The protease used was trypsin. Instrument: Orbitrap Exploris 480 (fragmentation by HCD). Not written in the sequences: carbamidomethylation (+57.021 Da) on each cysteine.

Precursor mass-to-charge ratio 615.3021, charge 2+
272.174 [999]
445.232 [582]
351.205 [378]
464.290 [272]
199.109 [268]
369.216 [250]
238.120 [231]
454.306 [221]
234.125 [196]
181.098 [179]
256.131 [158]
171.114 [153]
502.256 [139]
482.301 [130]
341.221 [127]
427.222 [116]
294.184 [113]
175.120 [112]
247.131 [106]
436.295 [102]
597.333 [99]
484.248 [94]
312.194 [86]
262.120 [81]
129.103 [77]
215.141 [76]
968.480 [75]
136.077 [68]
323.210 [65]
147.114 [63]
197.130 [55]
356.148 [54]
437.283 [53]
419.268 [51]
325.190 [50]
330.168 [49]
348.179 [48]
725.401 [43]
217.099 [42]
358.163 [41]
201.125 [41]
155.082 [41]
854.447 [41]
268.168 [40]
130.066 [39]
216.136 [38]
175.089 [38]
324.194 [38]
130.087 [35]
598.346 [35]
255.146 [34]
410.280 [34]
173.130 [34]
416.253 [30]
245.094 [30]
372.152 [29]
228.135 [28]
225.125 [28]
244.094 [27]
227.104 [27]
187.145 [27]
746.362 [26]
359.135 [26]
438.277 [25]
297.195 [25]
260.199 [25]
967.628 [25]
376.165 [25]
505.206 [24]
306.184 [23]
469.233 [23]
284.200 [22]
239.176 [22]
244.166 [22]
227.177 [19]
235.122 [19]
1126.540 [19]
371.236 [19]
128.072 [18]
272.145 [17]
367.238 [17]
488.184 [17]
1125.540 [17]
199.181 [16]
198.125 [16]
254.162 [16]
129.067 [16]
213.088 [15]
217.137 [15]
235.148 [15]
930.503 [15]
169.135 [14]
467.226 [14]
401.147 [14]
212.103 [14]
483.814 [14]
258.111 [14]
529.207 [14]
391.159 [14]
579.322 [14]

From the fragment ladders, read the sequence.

Precursor neutral mass is 1228.590 Da (m/z 615.3021, charge state 2+).

y series, read from the C-terminus, beginning at water plus a proton (19.018):
y1 175.120: +156.102 = R
y2 272.174: +97.054 = P
y4 484.248: +212.074 = a gap (could be D + P, in either order)
y5 597.333: +113.085 = L/I
y6 725.401: +128.068 = Q
y7 854.447: +129.046 = E
y8 968.480: +114.033 = N
MH+ exceeds the last y ion by 261.12, corresponding to a gap (could be F + N, in either order)

b series from the N-terminal end, starting value H+ (1.007):
b2 262.120: +261.113 = a gap (could be F + N, in either order)
b3 376.165: +114.045 = N
b4 505.206: +129.041 = E
b6 746.362: +241.156 = a gap (could be L/I + Q, in either order)

So far the sequence reads [261.113 Da]NEQL[212.074 Da]PR, with masses in place of the unread parts. Leu and Ile weigh the same, so both are written L.

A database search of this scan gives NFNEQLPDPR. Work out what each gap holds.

NF accounts for the 261.113 gap (calc. 261.111).
PD accounts for the 212.074 gap (calc. 212.080).
Whole peptide: calculated 1228.584 Da, measured 1228.590.

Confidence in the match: 0.99
Fragment assignments: y1 at 175.12, a2 at 234.13, b2-NH3 at 245.09, y2-H2O at 254.16, y2-NH3 at 255.15, b2 at 262.12, y2 at 272.17, b3-NH3 at 359.14, int NEQ at 372.15, b3 at 376.17, y4-NH3 at 467.23, y4 at 484.25, b4-NH3 at 488.18, b4 at 505.21, y5-H2O at 579.32, y5 at 597.33, y6 at 725.40, b6 at 746.36, y7 at 854.45, y8 at 968.48